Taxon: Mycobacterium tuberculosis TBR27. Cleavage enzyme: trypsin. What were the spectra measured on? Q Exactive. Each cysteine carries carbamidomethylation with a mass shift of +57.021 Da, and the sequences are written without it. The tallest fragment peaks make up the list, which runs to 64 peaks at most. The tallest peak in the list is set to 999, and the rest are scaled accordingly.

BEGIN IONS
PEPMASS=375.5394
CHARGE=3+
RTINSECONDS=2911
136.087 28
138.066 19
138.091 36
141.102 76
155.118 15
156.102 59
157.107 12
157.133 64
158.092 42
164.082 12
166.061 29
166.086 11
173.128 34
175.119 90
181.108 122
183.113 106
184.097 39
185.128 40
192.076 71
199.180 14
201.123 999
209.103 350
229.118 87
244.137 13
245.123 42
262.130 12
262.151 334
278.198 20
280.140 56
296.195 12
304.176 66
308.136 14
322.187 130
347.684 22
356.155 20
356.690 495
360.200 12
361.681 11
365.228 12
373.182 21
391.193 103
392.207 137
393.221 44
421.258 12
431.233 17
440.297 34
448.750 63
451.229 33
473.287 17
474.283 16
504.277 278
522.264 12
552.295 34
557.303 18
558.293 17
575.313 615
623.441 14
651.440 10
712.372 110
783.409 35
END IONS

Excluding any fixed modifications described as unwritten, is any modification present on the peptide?
No modifications to list.

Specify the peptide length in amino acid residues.
Residue count: 10.

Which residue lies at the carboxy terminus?
R (arginine).

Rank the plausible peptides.
1) DLLAHALESR [99%]

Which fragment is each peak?
157.107 (y1-H2O), 157.133 (LA-CO internal), 158.092 (y1-NH3), 175.119 (y1), 181.108 (AH-CO internal), 185.128 (LA internal), 201.123 (a2), 209.103 (AH internal), 229.118 (b2), 244.137 (y2-H2O), 245.123 (y2-NH3), 262.151 (y2), 280.140 (AHA internal), 322.187 (LAH internal), 347.684 (y6-H2O²⁺), 356.690 (y6²⁺), 373.182 (y3-H2O), 391.193 (y3), 392.207 (y7²⁺), 393.221 (LAHA internal), 448.750 (y8²⁺), 451.229 (HALE internal), 504.277 (y4), 557.303 (y5-H2O), 575.313 (y5), 712.372 (y6), 783.409 (y7)

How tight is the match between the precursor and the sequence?
The m/z should be 375.5401 in theory, so the error is -2.0 ppm.

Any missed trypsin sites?
No site was missed.

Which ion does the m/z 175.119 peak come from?
m/z 175.119, ion y1, the last residue (R), charge 1+.